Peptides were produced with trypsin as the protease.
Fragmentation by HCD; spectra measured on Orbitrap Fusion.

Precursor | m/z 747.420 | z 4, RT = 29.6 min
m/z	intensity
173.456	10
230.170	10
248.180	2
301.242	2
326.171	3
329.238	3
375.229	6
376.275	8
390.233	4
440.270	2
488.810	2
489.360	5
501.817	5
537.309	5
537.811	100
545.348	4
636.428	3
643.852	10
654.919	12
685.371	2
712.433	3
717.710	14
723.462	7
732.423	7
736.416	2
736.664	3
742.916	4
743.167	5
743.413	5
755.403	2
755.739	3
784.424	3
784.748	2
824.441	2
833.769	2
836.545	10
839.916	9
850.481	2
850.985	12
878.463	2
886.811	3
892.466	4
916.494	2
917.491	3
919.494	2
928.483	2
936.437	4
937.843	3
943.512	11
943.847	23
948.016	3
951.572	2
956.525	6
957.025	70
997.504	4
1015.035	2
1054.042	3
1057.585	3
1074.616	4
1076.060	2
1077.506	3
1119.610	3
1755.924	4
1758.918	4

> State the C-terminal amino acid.
Lysine, i.e. K.

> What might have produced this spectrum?
(tmt)-VTYRPLDPDNYDK(tmt)DLSFIK(tmt)
Chance of being right: 0.99

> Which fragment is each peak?
mz,ion
230.17,whole tag
301.24,a1
326.17,internal-PLD
329.24,b1
375.23,b4++
376.28,y1
489.36,y2
537.81,b7++
636.43,y3
643.85,b9++
654.92,y7++
712.43,y8++
717.71,b14+++
723.46,y4
732.42,b4-NH3
742.92,prec-H2O++++
743.17,prec-NH3++++
743.41,prec-NH3++++ isotope
755.40,b15+++
755.74,b15+++ isotope
836.55,y5
839.92,b12++
850.99,y10++
886.81,y18+++
948.02,y12-H2O++
951.57,y6
957.03,y12++
1057.59,b7-NH3
1074.62,b7
1076.06,b14++
1119.61,y15++

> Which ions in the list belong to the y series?
y1, y2, y3, y4, y5, y6, y7, y8, y10, y12, y15 and y18.

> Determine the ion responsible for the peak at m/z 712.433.
The signal at m/z 712.433 corresponds to y8++, namely the last 8 residues (DKDLSFIK), charge 2+.